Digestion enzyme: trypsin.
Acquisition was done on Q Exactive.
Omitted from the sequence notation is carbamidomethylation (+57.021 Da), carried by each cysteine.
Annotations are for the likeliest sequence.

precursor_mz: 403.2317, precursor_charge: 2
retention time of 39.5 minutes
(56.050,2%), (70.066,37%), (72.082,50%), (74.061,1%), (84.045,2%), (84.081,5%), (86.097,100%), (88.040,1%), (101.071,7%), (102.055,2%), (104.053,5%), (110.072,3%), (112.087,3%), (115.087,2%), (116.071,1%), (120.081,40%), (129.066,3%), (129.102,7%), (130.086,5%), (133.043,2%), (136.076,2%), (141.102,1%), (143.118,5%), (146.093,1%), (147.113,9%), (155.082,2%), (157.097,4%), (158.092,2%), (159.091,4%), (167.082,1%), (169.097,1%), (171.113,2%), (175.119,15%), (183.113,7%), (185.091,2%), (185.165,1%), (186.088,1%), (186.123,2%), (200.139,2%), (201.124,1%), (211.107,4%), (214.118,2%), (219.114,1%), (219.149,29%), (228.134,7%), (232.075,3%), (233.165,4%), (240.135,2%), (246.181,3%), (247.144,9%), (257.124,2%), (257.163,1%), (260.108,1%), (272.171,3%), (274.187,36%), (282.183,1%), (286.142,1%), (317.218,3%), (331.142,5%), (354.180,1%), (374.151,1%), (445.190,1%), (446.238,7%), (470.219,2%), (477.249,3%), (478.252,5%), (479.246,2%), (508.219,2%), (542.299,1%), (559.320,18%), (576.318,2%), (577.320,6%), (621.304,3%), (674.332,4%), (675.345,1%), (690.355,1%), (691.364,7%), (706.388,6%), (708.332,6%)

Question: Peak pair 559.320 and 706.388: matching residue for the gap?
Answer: The interval measures 147.068 and matches phenylalanine (F), residue mass 147.068.

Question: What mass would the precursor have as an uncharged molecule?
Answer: 804.449 Da, calculated as (m/z − 1.00728) × 2.

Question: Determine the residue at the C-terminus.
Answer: The residue is arginine (R).

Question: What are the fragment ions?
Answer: 86.10 [imm(L/I)]; 72.08 [imm(V)]; 120.08 [imm(F)]; 274.19 [y2]; 219.15 [a2]; 559.32 [y5]; 175.12 [y1]; 247.14 [b2]; 446.24 [y4]; 706.39 [y6]; 143.12 [internal-LG-CO]; 112.09 [imm(R-NH3)]; 158.09 [y1-NH3]; 171.11 [internal-LG]; 88.04 [imm(D)]; 257.16 [y2-NH3]; 286.14 [internal-LGD]

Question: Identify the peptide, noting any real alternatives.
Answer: VFLGDVR (confidence 98%)

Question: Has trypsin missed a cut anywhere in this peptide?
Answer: None were missed.

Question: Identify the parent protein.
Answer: Non-ribosomal peptide synthetase/polyketide synthase (MXAN_3779, Q1D5W2), residues 1779 to 1785 (not unique: other genes encoding it, 1).

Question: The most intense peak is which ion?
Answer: m/z 86.097 corresponds to imm(L/I), i.e. the immonium ion of leucine or isoleucine.

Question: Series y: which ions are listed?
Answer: y1, y2, y4, y5 and y6.